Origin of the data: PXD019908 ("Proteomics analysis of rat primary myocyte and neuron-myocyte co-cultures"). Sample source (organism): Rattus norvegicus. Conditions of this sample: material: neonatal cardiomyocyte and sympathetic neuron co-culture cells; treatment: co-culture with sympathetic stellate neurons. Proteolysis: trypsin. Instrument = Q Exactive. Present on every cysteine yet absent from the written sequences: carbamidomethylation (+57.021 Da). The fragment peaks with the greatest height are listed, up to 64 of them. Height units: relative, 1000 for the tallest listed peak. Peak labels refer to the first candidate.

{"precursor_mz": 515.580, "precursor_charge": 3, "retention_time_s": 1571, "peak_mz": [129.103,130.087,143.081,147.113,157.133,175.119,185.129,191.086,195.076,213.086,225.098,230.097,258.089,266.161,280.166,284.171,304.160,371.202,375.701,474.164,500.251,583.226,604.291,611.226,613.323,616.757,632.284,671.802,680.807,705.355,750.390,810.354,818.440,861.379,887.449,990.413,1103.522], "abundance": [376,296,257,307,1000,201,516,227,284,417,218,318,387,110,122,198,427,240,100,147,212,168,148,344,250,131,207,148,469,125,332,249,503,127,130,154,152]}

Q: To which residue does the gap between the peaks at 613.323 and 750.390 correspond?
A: For a gap of 137.067, the match is histidine (H), with residue mass 137.059.

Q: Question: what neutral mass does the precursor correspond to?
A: 1543.718 Da, which is the difference m/z − 1.00728 multiplied by 3.

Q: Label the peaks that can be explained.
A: 147.113 (y1 +K) | 284.171 (y2 +H) | 371.202 (y3 +S) | 500.251 (y4 +E) | 613.323 (y5 +L) | 750.390 (y6 +H) | 375.701 (y6 2+) | 887.449 (y7 +H) | 1103.522 (y9 +SE) | 632.284 (y10 2+ +C) | 680.807 (y11 2+ +P) | 185.129 (b2 +IA) | 129.103 (y1-H2O) | 130.087 (y1-NH3) | 266.161 (y2-H2O) | 671.802 (y11-H2O 2+) | 157.133 (a2) | 225.098 (internal SH) | 230.097 (internal PC-CO) | 258.089 (internal PC) | 474.164 (internal PCSE) | 611.226 (internal PCSEH)

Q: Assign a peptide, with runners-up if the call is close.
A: IAPCSEHHLESHK
Probability: 99%

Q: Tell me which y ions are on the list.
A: y1, y2, y3, y4, y5, y6, y7, y9, y10 and y11.